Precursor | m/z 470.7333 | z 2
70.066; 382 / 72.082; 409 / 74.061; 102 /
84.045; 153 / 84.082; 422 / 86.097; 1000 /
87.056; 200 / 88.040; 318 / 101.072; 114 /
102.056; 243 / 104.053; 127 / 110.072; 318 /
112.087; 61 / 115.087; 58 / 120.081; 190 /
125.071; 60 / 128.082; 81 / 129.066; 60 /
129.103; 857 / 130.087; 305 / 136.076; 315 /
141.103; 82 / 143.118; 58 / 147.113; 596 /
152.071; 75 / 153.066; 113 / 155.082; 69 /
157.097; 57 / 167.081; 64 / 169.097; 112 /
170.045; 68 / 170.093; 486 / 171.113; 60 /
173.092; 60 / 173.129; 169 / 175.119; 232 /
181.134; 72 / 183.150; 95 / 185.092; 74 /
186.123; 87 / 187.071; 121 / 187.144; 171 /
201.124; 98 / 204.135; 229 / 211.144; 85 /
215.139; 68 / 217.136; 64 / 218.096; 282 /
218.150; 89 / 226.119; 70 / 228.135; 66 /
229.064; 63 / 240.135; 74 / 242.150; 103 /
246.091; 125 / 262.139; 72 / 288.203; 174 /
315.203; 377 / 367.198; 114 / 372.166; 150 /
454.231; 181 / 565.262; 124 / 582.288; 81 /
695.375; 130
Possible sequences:
- NMLQSYGK (prob. 0.99)
Molecular formula: C40H65N11O13S; Monoisotopic mass: 939.4484 Da; Precursor mass error: +3.9 ppm; Backbone bonds with an ion: 6 of 7; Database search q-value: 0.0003; Measured neutral mass: 939.452 Da
Identified fragments: 147.113 (y1); 204.135 (y2); 367.198 (y3); 454.231 (y4); 582.288 (y5); 695.375 (y6); 246.091 (b2); 129.103 (y1-H2O); 130.087 (y1-NH3); 186.123 (y2-H2O); 565.262 (y5-NH3); 229.064 (b2-NH3); 87.056 (a1); 218.096 (a2); 84.045 (imm(Q-NH3)); 84.082 (imm(K-NH3)); 86.097 (imm(L/I)); 101.072 (imm(Q)); 104.053 (imm(M)); 136.076 (imm(Y))

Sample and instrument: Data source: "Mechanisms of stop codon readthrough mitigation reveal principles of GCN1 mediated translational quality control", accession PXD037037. The study's record names Caenorhabditis elegans and Homo sapiens. Protein digestion was performed with trypsin. Mass spectrometer Q Exactive HF, fragmentation HCD.